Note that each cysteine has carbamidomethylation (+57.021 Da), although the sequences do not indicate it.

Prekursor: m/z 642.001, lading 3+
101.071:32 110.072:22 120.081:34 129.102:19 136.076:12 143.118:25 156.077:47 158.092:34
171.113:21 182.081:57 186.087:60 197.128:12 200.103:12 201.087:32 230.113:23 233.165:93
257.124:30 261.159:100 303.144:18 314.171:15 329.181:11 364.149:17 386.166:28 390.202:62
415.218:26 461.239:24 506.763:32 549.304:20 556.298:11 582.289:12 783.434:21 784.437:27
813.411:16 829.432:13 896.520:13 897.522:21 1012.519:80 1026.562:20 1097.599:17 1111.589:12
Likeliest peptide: VAQGEVTQVPDAQAVKHF (confidence 60%)
Fragment matches: 303.144: y2; 1012.519: y9; 506.763: y9 2+; 1111.589: y10; 556.298: y10 2+; 171.113: b2; 813.411: b8; 143.118: a2; 257.124: int(AQG); 329.181: int(VTQ); 386.166: int(AQGE); 582.289: int(PDAQAV); 101.071: imm(Q); 110.072: imm(H); 120.081: imm(F)

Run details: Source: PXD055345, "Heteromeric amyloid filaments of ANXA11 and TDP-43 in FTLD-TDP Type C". Species of origin: Homo sapiens. Sample conditions: material: prefrontal cortex, sarkosyl-insoluble filament extract; clinical group: FTLD-TDP type C; extract: sarkosyl-insoluble, chymotrypsin digest; fraction: 2. Digest: chymotrypsin. Spectra were recorded on Q Exactive Plus using HCD fragmentation.